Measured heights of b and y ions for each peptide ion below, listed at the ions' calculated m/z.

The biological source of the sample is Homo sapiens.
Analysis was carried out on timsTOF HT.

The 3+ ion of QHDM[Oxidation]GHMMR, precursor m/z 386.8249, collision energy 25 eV
- (287.633 85%) = y4^2
- (306.159 42%) = y2
- (316.144 82%) = y5^2
- (381.152 52%) = b3
- (437.200 100%) = y3
- (447.175 35%) = y7^2
- (515.704 54%) = y8^2
- (574.259 28%) = y4
- (631.280 70%) = y5
- (778.316 74%) = y6
- (893.343 37%) = y7

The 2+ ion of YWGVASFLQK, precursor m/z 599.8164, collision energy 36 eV
- (275.171 44%) = y2
- (350.150 26%) = b2
- (388.255 28%) = y3
- (407.171 15%) = b3
- (506.240 11%) = b4
- (535.324 34%) = y4
- (622.356 77%) = y5
- (693.393 51%) = y6
- (792.461 61%) = y7
- (849.483 100%) = y8
- (1035.562 25%) = y9

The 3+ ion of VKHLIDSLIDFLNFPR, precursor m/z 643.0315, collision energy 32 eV
- (272.172 42%) = y2
- (478.314 55%) = b4
- (533.283 66%) = y4
- (567.819 100%) = y9^2
- (567.830 39%) = b10^2
- (646.367 20%) = y5
- (793.436 41%) = y6
- (793.457 38%) = b7
- (906.541 44%) = b8
- (908.462 42%) = y7
- (1021.547 42%) = y8
- (1134.652 34%) = b10

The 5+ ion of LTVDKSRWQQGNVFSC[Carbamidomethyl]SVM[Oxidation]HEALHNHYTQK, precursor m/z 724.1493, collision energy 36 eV
- (338.674 69%) = y5^2
- (376.219 60%) = y3
- (539.282 79%) = y4
- (557.329 34%) = b5
- (689.337 79%) = y11^2
- (707.365 100%) = b12^2
- (756.900 71%) = b13^2
- (762.854 90%) = y12^2
- (790.384 58%) = y6
- (935.920 80%) = y15^2
- (979.436 78%) = y16^2
- (1040.527 54%) = y8
- (1159.526 48%) = y19^2

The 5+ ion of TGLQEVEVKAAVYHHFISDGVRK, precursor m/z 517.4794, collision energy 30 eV
- (459.304 53%) = y4
- (529.262 34%) = b5
- (529.791 100%) = y9^2
- (574.331 87%) = y5
- (661.363 53%) = y6
- (679.852 65%) = y11^2
- (764.905 57%) = y13^2
- (774.447 73%) = y7
- (864.471 44%) = y15^2
- (921.515 44%) = y8
- (978.526 31%) = y17^2
- (1028.060 67%) = y18^2
- (1058.574 44%) = y9
- (1358.696 35%) = y11

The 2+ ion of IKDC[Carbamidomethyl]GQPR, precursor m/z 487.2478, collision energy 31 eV
- (272.172 100%) = y2
- (457.252 26%) = y4
- (517.244 50%) = b4
- (617.282 37%) = y5
- (732.309 43%) = y6
- (860.404 27%) = y7